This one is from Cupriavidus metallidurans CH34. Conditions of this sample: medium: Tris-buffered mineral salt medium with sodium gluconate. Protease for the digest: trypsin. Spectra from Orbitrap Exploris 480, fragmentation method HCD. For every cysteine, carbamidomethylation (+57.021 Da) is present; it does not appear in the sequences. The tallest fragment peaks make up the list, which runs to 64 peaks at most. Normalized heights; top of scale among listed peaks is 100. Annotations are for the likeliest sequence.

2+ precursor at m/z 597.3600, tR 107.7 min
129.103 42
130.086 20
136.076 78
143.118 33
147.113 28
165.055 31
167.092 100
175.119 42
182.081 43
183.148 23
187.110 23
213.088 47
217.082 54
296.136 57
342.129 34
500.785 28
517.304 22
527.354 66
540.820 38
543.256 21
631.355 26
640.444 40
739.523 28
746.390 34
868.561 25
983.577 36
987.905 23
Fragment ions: 147.113 (y1) | 527.354 (y5) | 640.444 (y6) | 868.561 (y8) | 983.577 (y9) | 540.820 (y10²⁺) | 129.103 (y1-H2O) | 130.086 (y1-NH3) | 183.148 (a2) | 342.129 (int PDE)
Leading candidate: LPDEVLPGILK
Estimated probability: 0.99
Not ruled out: none found
Mods: none
Precursor mass error: -1.1 ppm
Protein match: N5-carboxyaminoimidazole ribonucleotide synthase (purK, Q1LR34)
Position in protein: 166-176
Organism: Cupriavidus metallidurans
Neutral mass: 1192.705 Da
Residues the ladder does not order: E4-V5, P7-L10